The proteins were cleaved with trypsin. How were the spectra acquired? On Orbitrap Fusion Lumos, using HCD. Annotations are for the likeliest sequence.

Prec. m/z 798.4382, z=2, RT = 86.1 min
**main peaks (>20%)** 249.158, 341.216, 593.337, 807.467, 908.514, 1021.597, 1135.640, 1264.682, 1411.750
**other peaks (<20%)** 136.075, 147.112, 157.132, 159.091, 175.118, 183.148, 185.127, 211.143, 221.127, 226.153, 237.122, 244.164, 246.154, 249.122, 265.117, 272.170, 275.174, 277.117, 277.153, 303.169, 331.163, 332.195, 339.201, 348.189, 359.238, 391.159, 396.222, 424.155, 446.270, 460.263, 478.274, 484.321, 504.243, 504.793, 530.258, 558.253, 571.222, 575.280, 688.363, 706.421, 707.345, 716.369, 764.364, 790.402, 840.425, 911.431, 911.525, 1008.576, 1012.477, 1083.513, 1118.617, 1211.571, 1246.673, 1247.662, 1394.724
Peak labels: {"a2": 157.132, "y1": 175.118, "b2": 185.127, "y2": 246.154, "internal FE-CO": 249.122, "internal FE": 277.117, "b3": 332.195, "internal LFS": 348.189, "y3": 359.238, "internal FEN": 391.159, "y4": 446.270, "internal IFEN": 504.243, "b5-NH3": 558.253, "b5": 575.280, "y5": 593.337, "b6": 688.363, "y6": 706.421, "y7": 807.467, "y8": 908.514, "y9": 1021.597, "y10-NH3": 1118.617, "y10": 1135.640, "y11-H2O": 1246.673, "y11-NH3": 1247.662, "y11": 1264.682, "y12-NH3": 1394.724, "y12": 1411.750}
Shortlist:
1) AIFENLTTLFSLAR (almost certain)
Modifications: none
Chemical formula: C74H118N18O21
Calculated monoisotopic mass: 1594.8719 Da
Share of listed intensity explained: 58%
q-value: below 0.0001
Residues whose order the peaks leave open: A1-I2